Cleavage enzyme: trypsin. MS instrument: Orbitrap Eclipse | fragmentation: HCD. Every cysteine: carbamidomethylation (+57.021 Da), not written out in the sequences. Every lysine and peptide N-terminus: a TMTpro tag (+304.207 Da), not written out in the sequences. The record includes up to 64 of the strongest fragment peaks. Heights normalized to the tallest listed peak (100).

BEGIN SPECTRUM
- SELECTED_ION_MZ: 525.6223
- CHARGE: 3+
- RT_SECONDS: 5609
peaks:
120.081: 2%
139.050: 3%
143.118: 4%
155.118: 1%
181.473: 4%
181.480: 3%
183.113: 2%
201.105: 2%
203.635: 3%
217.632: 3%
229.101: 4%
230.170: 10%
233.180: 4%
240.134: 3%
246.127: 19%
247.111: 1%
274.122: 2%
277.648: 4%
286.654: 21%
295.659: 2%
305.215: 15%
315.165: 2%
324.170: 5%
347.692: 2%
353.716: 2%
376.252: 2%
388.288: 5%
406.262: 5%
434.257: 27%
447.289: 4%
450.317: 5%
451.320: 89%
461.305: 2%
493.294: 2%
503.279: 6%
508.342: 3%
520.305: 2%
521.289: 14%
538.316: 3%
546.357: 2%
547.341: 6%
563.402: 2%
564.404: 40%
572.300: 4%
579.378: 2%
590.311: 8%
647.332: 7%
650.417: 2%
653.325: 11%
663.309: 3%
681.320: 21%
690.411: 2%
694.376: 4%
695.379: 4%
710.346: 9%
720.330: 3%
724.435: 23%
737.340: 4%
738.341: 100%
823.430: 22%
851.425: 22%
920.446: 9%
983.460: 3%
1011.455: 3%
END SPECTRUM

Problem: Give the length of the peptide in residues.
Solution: Length: 8 residues.

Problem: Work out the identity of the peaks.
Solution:
451.320,y1
564.404,y2
724.435,y3
434.257,b1
521.289,b2
681.320,b3
738.341,b4
851.425,b5
1011.455,b6
503.279,b2-18
663.309,b3-18
720.330,b4-18
406.262,a1
493.294,a2
653.325,a3
710.346,a4
823.430,a5
983.460,a6
246.127,int(LC-28)
274.122,int(LC)
305.215,cleaved tag

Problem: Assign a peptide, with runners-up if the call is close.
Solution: ESCGLCLK (prob. 0.99)